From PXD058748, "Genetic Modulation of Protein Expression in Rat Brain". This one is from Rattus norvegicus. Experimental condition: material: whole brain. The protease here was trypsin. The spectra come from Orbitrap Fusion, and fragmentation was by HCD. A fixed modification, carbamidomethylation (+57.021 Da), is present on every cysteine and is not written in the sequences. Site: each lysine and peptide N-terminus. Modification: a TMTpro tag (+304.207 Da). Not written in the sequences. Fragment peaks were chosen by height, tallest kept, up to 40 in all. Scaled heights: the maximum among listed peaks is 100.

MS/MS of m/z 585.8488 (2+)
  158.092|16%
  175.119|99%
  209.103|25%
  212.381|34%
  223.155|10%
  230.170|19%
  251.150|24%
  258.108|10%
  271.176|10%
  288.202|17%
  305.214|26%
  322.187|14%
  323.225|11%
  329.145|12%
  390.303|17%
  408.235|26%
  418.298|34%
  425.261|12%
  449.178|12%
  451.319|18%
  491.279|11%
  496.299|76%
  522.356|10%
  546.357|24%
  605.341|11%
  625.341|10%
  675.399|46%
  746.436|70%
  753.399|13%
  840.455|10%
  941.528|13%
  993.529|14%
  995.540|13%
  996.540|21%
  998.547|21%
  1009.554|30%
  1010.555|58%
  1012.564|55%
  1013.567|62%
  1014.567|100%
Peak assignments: y1 +R 175.119, y2 +L 288.202, y3 +H 425.261, y4 +A 496.299, y5 +E 625.341, y6 +Q 753.399, b1 +L 418.298, b2 +Q 546.357, b3 +E 675.399, b4 +A 746.436, y1-17 158.092, y2-17 271.176, y3-17 408.235, a1 390.303, int(AH) 209.103, int(HL-28) 223.155, int(HL) 251.150, int(QE) 258.108, int(AHL) 322.187, int(QEA) 329.145, intact tag 305.214
Likeliest peptide: LQEAHLR (confidence 0.99)
Chemical formula: C45[13C]7H88N14[15N]2O14
Intensity explained: 53%
Stretches of unproven order: none